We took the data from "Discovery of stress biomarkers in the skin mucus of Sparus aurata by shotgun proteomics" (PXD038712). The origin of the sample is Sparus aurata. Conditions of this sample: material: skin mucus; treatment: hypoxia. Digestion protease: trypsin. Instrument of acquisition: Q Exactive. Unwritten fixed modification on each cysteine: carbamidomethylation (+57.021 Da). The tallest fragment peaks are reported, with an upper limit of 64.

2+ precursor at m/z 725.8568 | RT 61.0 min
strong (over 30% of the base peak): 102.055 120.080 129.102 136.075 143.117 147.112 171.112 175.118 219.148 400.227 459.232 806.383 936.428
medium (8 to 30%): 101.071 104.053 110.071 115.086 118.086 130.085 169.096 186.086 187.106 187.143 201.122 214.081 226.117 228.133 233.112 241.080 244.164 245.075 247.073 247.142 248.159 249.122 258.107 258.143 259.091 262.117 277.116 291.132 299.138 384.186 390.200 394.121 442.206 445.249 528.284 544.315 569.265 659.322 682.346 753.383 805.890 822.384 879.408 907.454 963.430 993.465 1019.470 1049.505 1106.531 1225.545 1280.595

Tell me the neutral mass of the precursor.
With 1.00728 as the proton mass, (m/z − 1.00728) × 2 = 1449.699 Da.

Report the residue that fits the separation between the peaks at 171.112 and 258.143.
The gap comes to 87.031. The residue that fits is serine (S), residue mass 87.032.

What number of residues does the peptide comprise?
Residues: 15.

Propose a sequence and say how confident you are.
AVSSGIGGYMQPGAR, 99%

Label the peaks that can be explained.
y1	175.118
y4	400.227
y5	528.284
y6	659.322
y7	822.384
y8	879.408
y9	936.428
y10	1049.505
y11	1106.531
y13	1280.595
b2	171.112
b3	258.143
b5-H2O	384.186
a2	143.117
PGA internal	226.117
GIG internal	228.133
immonium Q	101.071
immonium M	104.053
immonium Y	136.075

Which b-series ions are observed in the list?
b2 and b3.

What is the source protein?
Tuftelin-interacting protein 11 (TFIP11, A0A671VZ94), residues 718 to 732.